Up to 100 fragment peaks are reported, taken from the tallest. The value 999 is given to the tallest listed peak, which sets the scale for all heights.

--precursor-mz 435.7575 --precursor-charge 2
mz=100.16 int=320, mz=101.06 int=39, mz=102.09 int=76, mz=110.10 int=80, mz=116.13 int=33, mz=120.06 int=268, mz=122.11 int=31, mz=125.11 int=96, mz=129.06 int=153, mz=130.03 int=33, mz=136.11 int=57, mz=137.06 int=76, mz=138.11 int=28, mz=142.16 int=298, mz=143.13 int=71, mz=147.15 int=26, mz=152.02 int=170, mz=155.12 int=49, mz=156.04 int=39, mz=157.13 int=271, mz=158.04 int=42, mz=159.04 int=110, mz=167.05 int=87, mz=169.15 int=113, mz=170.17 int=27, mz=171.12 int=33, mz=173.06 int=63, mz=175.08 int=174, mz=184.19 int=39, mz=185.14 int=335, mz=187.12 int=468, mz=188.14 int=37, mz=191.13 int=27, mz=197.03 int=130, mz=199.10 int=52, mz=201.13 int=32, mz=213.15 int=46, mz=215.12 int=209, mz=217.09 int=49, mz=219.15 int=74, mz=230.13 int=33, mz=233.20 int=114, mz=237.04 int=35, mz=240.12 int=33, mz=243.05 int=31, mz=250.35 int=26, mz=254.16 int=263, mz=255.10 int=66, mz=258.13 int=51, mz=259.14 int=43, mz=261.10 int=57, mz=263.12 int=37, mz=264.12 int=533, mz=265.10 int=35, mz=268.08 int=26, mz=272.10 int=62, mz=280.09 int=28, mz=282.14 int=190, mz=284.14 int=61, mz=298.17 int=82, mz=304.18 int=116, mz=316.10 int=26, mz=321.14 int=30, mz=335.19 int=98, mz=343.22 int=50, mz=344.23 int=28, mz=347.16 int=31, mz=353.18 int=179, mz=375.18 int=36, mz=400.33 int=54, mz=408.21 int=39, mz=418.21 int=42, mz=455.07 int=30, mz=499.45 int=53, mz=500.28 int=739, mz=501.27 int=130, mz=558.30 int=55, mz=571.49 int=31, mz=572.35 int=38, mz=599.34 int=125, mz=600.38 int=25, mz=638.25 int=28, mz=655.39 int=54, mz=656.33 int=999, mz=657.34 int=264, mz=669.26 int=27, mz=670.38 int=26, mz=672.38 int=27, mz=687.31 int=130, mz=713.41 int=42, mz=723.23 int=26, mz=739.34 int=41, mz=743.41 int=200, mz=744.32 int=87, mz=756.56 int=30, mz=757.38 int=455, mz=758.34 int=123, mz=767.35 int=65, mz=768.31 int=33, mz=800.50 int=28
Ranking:
- LTGVFAPR(+10) - 0.99
Monoisotopic mass: 869.4999 Da | Error: +0.7 ppm | Share of listed intensity explained: 53% | Neutral mass: 869.500 Da
Assigned peaks: imm(F) 120.06, y1-H2O 167.05, y1 185.14, a2 187.12, b2-H2O 197.03, b2 215.12, b3-H2O 254.16, y2-H2O 264.12, b3 272.10, y2 282.14, y3-H2O 335.19, y3 353.18, y4 500.28, y4+i 501.27, y5 599.34, y5+i 600.38, y6 656.33, y6+i 657.34, y7-H2O 739.34, y7 757.38, y7+i 758.34

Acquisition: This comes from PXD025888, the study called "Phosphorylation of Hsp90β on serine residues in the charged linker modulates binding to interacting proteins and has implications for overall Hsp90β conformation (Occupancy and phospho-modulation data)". The sample derives from Homo sapiens. Acquisition was done on Orbitrap Fusion. Expect fragment mass errors of up to 0.5 m/z.